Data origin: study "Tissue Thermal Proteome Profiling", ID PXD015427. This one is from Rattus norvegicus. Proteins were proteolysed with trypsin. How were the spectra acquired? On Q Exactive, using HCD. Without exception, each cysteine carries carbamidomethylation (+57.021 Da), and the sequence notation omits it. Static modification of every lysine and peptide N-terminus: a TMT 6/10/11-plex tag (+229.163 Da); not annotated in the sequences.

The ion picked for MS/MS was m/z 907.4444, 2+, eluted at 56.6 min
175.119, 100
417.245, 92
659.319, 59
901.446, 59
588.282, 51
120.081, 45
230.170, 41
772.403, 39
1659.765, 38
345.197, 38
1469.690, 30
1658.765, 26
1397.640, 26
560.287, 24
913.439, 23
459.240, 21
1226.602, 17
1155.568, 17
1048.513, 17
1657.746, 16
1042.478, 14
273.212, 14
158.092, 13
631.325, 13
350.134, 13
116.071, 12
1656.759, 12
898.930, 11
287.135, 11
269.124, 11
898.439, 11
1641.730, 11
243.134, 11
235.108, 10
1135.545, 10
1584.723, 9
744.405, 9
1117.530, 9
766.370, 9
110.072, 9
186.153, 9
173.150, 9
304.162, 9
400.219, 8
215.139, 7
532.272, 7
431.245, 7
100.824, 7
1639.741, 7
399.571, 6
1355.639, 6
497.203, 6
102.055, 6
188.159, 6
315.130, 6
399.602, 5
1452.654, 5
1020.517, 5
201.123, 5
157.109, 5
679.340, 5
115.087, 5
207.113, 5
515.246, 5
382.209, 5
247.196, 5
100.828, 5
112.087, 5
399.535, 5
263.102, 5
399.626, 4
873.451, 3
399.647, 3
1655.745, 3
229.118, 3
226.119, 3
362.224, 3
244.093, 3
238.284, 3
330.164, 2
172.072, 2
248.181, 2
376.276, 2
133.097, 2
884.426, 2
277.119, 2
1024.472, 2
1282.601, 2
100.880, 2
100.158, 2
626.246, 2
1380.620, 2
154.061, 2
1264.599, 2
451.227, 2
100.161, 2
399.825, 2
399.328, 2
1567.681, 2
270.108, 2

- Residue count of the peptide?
  Residue count: 13.

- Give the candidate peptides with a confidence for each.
  DNEAIEFSFDLER
Conf.: firm
Next best: none found

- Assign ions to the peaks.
  Imm-E 102.055
Imm-R-NH3 112.087
Imm-F 120.081
y1-H2O 157.109
y1-NH3 158.092
y1 175.119
internal DL-CO 201.123
internal FS-CO 207.113
internal IE-CO 215.139
internal DL 229.118
tag ion 230.170
internal FS 235.108
internal IE 243.134
internal NE 244.093
internal FD 263.102
internal EF 277.119
y2-NH3 287.135
y2 304.162
internal NEA 315.130
b1 345.197
internal SFD 350.134
y3-NH3 400.219
y3 417.245
a2 431.245
b2 459.240
internal FSFD 497.203
y4-NH3 515.246
y4 532.272
a3 560.287
b3 588.282
a4 631.325
b4 659.319
y5 679.340
a5 744.405
y6 766.370
b5 772.403
a6 873.451
b6-NH3 884.426
precursor-H2O++ 898.439
precursor-NH3++ 898.930
b6 901.446
y7 913.439
a7 1020.517
y8-H2O 1024.472
y8 1042.478
b7 1048.513
b8-H2O 1117.530
b8 1135.545
y9 1155.568
y10 1226.602
b9-H2O 1264.599
y11 1355.639
b10-NH3 1380.620
b10 1397.640
y12-NH3 1452.654
y12 1469.690

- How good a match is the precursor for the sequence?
  Since the calculated m/z is 907.4439, the error works out to +0.5 ppm.